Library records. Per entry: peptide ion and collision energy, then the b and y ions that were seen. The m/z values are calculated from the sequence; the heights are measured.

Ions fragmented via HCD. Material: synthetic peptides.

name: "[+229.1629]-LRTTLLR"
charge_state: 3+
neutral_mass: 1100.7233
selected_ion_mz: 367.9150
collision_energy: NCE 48
peakList:
  - [175.119, 100, "y1"]
  - [250.181, 11, "b2^2+"]
  - [288.203, 31, "y2"]
  - [300.705, 4, "b3^2+"]
  - [343.254, 28, "b1"]
  - [351.229, 4, "b4^2+"]
  - [380.245, 2, "y6^2+"]
  - [401.287, 18, "y3"]
  - [502.335, 12, "y4"]
  - [603.382, 10, "y5"]
  - [701.451, 1, "b4"]

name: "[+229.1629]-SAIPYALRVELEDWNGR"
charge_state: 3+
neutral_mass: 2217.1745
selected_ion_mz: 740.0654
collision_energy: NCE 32
peakList:
  - [175.119, 12, "y1"]
  - [232.140, 4, "y2"]
  - [317.202, 4, "b1"]
  - [346.183, 2, "y3"]
  - [388.239, 10, "b2"]
  - [501.323, 27, "b3"]
  - [532.263, 73, "y4"]
  - [551.335, 16, "b8^2+"]
  - [600.869, 5, "b9^2+"]
  - [647.290, 10, "y5"]
  - [665.390, 19, "b10^2+"]
  - [693.860, 2, "y11^2+"]
  - [721.932, 3, "b11^2+"]
  - [761.440, 7, "b5"]
  - [776.332, 6, "y6"]
  - [786.453, 16, "b12^2+"]
  - [832.477, 9, "b6"]
  - [843.967, 100, "b13^2+"]
  - [859.436, 15, "y14^2+"]
  - [889.416, 9, "y7"]
  - [915.979, 2, "y15^2+"]
  - [937.006, 6, "b14^2+"]
  - [951.497, 6, "y16^2+"]
  - [994.028, 6, "b15^2+"]
  - [1018.459, 4, "y8"]
  - [1022.539, 6, "b16^2+"]
  - [1117.527, 5, "y9"]

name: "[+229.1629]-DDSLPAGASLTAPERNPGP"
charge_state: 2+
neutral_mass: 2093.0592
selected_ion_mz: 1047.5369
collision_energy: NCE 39
peakList:
  - [116.071, 5, "y1"]
  - [173.092, 10, "y2"]
  - [270.145, 19, "y3"]
  - [345.197, 33, "b1"]
  - [384.188, 9, "y4"]
  - [460.224, 100, "b2"]
  - [540.289, 23, "y5"]
  - [547.256, 91, "b3"]
  - [660.340, 57, "b4"]
  - [669.331, 7, "y6"]
  - [757.393, 6, "b5"]
  - [766.384, 21, "y7"]
  - [828.430, 9, "b6"]
  - [837.421, 13, "y8"]
  - [855.947, 6, "b15^2+"]
  - [885.452, 9, "b7"]
  - [912.968, 6, "b16^2+"]
  - [938.469, 9, "y9"]
  - [956.489, 9, "b8"]
  - [990.005, 2, "b18^2+"]
  - [1043.521, 8, "b9"]
  - [1051.553, 9, "y10"]
  - [1138.585, 13, "y11"]
  - [1156.605, 4, "b10"]
  - [1209.622, 4, "y12"]
  - [1257.652, 3, "b11"]
  - [1266.644, 10, "y13"]
  - [1328.690, 3, "b12"]
  - [1337.681, 13, "y14"]
  - [1434.734, 42, "y15"]
  - [1547.818, 3, "y16"]
  - [1634.850, 8, "y17"]
  - [1749.877, 3, "y18"]

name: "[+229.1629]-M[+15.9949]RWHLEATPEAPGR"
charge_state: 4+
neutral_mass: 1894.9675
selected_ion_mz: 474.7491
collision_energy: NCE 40
peakList:
  - [165.100, 27, "y3^2+"]
  - [175.119, 57, "y1"]
  - [200.619, 1, "y4^2+"]
  - [232.140, 25, "y2"]
  - [267.157, 2, "b2^2+"]
  - [286.153, 4, "b4^3+"]
  - [313.666, 20, "y6^2+"]
  - [323.848, 2, "b5^3+"]
  - [329.193, 100, "y3"]
  - [360.197, 1, "b3^2+"]
  - [366.862, 7, "b6^3+"]
  - [390.541, 3, "b7^3+"]
  - [400.230, 93, "y4"]
  - [428.726, 40, "b4^2+"]
  - [485.268, 12, "b5^2+"]
  - [529.273, 55, "y5"]
  - [533.307, 3, "b2"]
  - [549.789, 45, "b6^2+"]
  - [585.308, 24, "b7^2+"]
  - [626.326, 49, "y6"]
  - [635.832, 10, "b8^2+"]
  - [719.386, 2, "b3"]
  - [727.373, 1, "y7"]
  - [856.445, 2, "b4"]

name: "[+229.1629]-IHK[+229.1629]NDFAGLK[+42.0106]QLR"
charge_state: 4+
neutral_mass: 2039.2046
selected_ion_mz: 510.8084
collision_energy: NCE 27
peakList:
  - [175.119, 7, "y1"]
  - [240.660, 2, "b2^2+"]
  - [279.862, 2, "b3^3+"]
  - [288.203, 7, "y2"]
  - [293.687, 10, "y4^2+"]
  - [317.876, 7, "b4^3+"]
  - [343.254, 1, "b1"]
  - [350.229, 11, "y5^2+"]
  - [356.219, 100, "b5^3+"]
  - [378.740, 15, "y6^2+"]
  - [405.241, 47, "b6^3+"]
  - [414.259, 10, "y7^2+"]
  - [416.262, 26, "y3"]
  - [419.289, 4, "b3^2+"]
  - [428.920, 44, "b7^3+"]
  - [447.927, 33, "b8^3+"]
  - [485.622, 3, "b9^3+"]
  - [533.824, 41, "b5^2+"]
  - [542.324, 2, "b10^3+"]
  - [585.010, 1, "b11^3+"]
  - [586.367, 46, "y4"]
  - [607.358, 26, "b6^2+"]
  - [642.877, 26, "b7^2+"]
  - [671.388, 43, "b8^2+"]
  - [699.451, 10, "y5"]
  - [727.930, 11, "b9^2+"]
  - [756.473, 45, "y6"]
  - [812.982, 2, "b10^2+"]
  - [827.510, 17, "y7"]
  - [974.578, 2, "y8"]

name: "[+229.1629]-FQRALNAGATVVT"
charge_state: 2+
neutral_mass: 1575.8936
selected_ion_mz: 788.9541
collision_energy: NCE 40
peakList:
  - [120.066, 8, "y1"]
  - [219.134, 15, "y2"]
  - [377.239, 8, "b1"]
  - [480.285, 19, "b6^2+"]
  - [505.297, 6, "b2"]
  - [515.803, 12, "b7^2+"]
  - [544.314, 79, "b8^2+"]
  - [579.833, 100, "b9^2+"]
  - [630.357, 83, "b10^2+"]
  - [661.398, 4, "b3"]
  - [679.891, 10, "b11^2+"]
  - [729.425, 2, "b12^2+"]
  - [732.435, 2, "b4"]
  - [845.519, 2, "b5"]
  - [959.562, 5, "b6"]
  - [1030.599, 2, "b7"]
  - [1087.621, 7, "b8"]
  - [1158.658, 7, "b9"]
  - [1200.670, 2, "y12"]
  - [1259.706, 10, "b10"]
  - [1358.774, 3, "b11"]

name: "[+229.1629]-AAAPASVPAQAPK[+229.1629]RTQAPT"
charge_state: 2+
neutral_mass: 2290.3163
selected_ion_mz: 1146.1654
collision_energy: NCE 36
peakList:
  - [217.118, 4, "y2"]
  - [301.207, 46, "b1"]
  - [372.244, 87, "b2"]
  - [443.282, 100, "b3"]
  - [540.334, 5, "b4"]
  - [611.371, 20, "b5"]
  - [673.363, 6, "y6"]
  - [698.403, 44, "b6"]
  - [699.407, 10, "y11^2+"]
  - [747.933, 17, "y12^2+"]
  - [797.472, 26, "b7"]
  - [840.983, 6, "y14^2+"]
  - [888.038, 6, "b14^2+"]
  - [925.028, 21, "y16^2+"]
  - [960.547, 7, "y17^2+"]
  - [1002.591, 13, "b16^2+"]
  - [1038.110, 11, "b17^2+"]
  - [1093.620, 6, "b10"]
  - [1127.673, 17, "y8"]
  - [1164.657, 5, "b11"]
  - [1198.711, 6, "y9"]
  - [1494.859, 55, "y12"]
  - [1849.049, 17, "y16"]

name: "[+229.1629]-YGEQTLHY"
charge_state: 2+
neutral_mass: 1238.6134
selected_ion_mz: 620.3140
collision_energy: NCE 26
peakList:
  - [319.140, 54, "y2"]
  - [393.234, 2, "b1"]
  - [432.224, 4, "y3"]
  - [450.255, 1, "b2"]
  - [529.777, 55, "b7^2+"]
  - [533.272, 2, "y4"]
  - [579.298, 7, "b3"]
  - [661.330, 1, "y5"]
  - [707.356, 12, "b4"]
  - [808.404, 43, "b5"]
  - [847.394, 1, "y7"]
  - [921.488, 100, "b6"]

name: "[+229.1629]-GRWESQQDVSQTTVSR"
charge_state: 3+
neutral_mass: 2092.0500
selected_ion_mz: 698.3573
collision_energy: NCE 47
peakList:
  - [175.119, 100, "y1"]
  - [222.150, 31, "b2^2+"]
  - [262.151, 27, "y2"]
  - [287.192, 18, "b1"]
  - [361.219, 10, "y3"]
  - [379.711, 16, "b4^2+"]
  - [423.227, 4, "b5^2+"]
  - [443.293, 18, "b2"]
  - [462.267, 14, "y4"]
  - [487.256, 15, "b6^2+"]
  - [551.286, 8, "b7^2+"]
  - [563.315, 9, "y5"]
  - [608.799, 80, "b8^2+"]
  - [658.333, 6, "b9^2+"]
  - [691.373, 6, "y6"]
  - [758.415, 7, "b4"]
  - [778.405, 15, "y7"]
  - [816.402, 4, "b12^2+"]
  - [845.447, 13, "b5"]
  - [877.474, 12, "y8"]
  - [973.505, 9, "b6"]
  - [992.501, 6, "y9"]
  - [1216.591, 11, "b8"]

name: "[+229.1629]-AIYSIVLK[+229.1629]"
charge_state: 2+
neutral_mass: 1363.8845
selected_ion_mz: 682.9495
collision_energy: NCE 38
peakList:
  - [301.207, 100, "b1"]
  - [376.276, 66, "y1"]
  - [414.291, 69, "b2"]
  - [489.360, 51, "y2"]
  - [577.355, 32, "b3"]
  - [588.428, 38, "y3"]
  - [664.387, 44, "b4"]
  - [701.512, 14, "y4"]
  - [777.471, 32, "b5"]
  - [788.544, 24, "y5"]
  - [876.539, 30, "b6"]
  - [951.608, 26, "y6"]
  - [989.623, 10, "b7"]
  - [1064.692, 12, "y7"]

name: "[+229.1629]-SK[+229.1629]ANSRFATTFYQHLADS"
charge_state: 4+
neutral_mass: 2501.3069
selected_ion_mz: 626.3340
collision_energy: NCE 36
peakList:
  - [106.050, 2, "y1"]
  - [221.077, 6, "y2"]
  - [317.202, 1, "b1"]
  - [337.734, 1, "b2^2+"]
  - [368.229, 3, "b6^3+"]
  - [430.274, 2, "b4^2+"]
  - [473.790, 1, "b5^2+"]
  - [508.296, 14, "b10^3+"]
  - [542.257, 3, "y5"]
  - [557.319, 59, "b11^3+"]
  - [611.674, 50, "b12^3+"]
  - [654.360, 100, "b13^3+"]
  - [660.893, 1, "b8^2+"]
  - [700.046, 4, "b14^3+"]
  - [711.417, 1, "b9^2+"]
  - [761.941, 10, "b10^2+"]
  - [835.475, 27, "b11^2+"]
  - [917.007, 22, "b12^2+"]
  - [981.036, 12, "b13^2+"]